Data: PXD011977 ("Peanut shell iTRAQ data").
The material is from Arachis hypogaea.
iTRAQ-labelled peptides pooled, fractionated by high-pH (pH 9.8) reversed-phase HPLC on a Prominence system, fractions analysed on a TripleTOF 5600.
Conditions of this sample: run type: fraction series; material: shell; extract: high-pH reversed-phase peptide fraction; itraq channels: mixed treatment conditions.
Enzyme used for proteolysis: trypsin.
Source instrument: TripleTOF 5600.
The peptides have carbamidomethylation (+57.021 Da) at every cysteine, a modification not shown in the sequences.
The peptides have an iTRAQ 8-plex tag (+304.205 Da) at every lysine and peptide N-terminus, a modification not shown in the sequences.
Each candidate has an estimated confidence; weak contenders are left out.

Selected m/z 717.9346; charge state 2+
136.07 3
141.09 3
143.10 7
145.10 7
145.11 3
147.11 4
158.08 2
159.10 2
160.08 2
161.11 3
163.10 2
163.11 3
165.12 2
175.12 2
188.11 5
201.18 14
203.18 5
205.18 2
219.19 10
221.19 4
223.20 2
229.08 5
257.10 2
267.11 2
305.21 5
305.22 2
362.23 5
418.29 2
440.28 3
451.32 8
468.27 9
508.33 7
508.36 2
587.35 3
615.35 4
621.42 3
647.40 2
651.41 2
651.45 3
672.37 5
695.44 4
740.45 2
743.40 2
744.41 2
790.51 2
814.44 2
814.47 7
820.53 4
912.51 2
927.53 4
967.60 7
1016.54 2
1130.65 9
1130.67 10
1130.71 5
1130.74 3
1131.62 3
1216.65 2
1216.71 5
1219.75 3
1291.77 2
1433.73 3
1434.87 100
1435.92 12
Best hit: YFGAAIGK (0.99)
Mods: only the fixed ones
Monoisotopic mass: 1433.8492 Da
Order not shown by the fragments: none
Explained peaks: {"468.27": "b(1)", "451.32": "y(1)", "508.33": "y(2)", "967.60": "y(7)", "672.37": "b(3)", "927.53": "b(6)", "615.35": "b(2)", "820.53": "y(6)", "587.35": "a(2)", "440.28": "a(1)", "621.42": "y(3)", "743.40": "b(4)", "814.44": "b(5)"}